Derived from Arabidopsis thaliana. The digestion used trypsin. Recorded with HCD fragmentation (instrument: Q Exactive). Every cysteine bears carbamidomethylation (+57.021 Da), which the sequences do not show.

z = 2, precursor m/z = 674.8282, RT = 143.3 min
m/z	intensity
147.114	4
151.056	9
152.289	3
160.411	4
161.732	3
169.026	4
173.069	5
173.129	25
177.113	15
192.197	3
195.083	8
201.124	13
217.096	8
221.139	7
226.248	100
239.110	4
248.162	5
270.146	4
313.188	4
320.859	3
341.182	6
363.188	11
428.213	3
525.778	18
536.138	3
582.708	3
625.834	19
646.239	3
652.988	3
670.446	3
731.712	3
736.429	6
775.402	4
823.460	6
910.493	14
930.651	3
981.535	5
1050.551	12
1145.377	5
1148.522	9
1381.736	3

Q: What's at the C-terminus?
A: K, lysine.

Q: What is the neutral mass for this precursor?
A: The expression (m/z − 1.00728) × 2 evaluates to 1347.642 Da.

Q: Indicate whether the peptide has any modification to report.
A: Yes, as follows: phosphorylation on S3.

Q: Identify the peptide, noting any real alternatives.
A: SLS[+79.9663]ASSFLIDTK, probability 0.90

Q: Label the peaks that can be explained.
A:
  147.114 y1
  248.162 y2
  363.188 y3
  736.429 y6
  823.460 y7
  910.493 y8
  981.535 y9
  1148.522 y10
  201.124 b2
  1050.551 y10-H3PO4
  525.778 y10-H3PO4(2+)
  270.146 b3-H3PO4
  341.182 b4-H3PO4
  428.213 b5-H3PO4
  775.402 b8-H3PO4
  173.129 a2
  625.834 prec-H3PO4(2+)

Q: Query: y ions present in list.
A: y1, y2, y3, y6, y7, y8, y9 and y10.

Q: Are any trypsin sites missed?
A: No, none.

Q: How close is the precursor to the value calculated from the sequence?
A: A theoretical m/z of 674.8234 puts the error at +7.1 ppm.